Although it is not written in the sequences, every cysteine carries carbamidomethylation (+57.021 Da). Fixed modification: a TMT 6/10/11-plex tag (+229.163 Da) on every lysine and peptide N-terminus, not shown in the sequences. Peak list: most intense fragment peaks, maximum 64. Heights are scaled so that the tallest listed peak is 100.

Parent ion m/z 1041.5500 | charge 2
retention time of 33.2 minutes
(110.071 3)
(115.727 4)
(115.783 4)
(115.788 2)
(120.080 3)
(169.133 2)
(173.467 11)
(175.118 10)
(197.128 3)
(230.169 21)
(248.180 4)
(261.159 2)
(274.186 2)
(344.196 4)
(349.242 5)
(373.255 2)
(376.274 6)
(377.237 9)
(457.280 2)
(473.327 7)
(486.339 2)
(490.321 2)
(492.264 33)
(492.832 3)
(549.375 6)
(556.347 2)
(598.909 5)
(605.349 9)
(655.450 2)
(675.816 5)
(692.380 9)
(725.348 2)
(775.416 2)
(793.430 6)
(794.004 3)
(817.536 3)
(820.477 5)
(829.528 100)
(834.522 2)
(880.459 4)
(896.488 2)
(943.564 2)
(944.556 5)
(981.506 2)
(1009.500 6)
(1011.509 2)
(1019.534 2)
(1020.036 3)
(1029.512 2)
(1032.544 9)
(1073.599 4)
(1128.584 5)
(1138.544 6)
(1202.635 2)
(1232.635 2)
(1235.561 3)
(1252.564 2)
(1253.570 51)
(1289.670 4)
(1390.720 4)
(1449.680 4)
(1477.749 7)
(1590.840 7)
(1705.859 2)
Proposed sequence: FDLSTSEEDPVFIVVR
Reliability: very high
PTMs: only the fixed ones
Precursor mass error: -1.4 ppm
Matched intensity: 77%
Cleavages seen: 14 of 15
Protein match: Eukaryotic translation initiation factor 3 subunit D (CTHT_0003590, G0RZN4)
Position in protein: 384-399
Explained peaks: 120.080 imm(F), 169.133 int. PV-CO, 175.118 y1, 197.128 int. PV, 230.169 whole tag, 261.159 int. FI, 274.186 y2, 344.196 int. PVF, 349.242 a1, 373.255 y3, 377.237 b1, 457.280 int. PVFI, 486.339 y4, 492.264 b2, 556.347 int. PVFIV, 605.349 b3, 692.380 b4, 775.416 b5-H2O, 793.430 b5, 829.528 y7, 880.459 b6, 944.556 y8, 981.506 a7, 1009.500 b7, 1032.544 prec-H2O++, 1073.599 y9, 1138.544 b8, 1202.635 y10, 1235.561 b9-H2O, 1253.570 b9, 1289.670 y11, 1390.720 y12, 1449.680 b11, 1477.749 y13, 1590.840 y14, 1705.859 y15

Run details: Material from Thermochaetoides thermophila was analysed. Experimental condition: strain: CGMCC 3.17990; material: mycelium; medium: CCM medium; time: 3 days growth; temperature: 30, 50 and 55 °C mixed in one TMT set; fraction: 12. The proteins were cleaved with trypsin. For these measurements the instrument was Q Exactive Plus and fragmentation was done by HCD.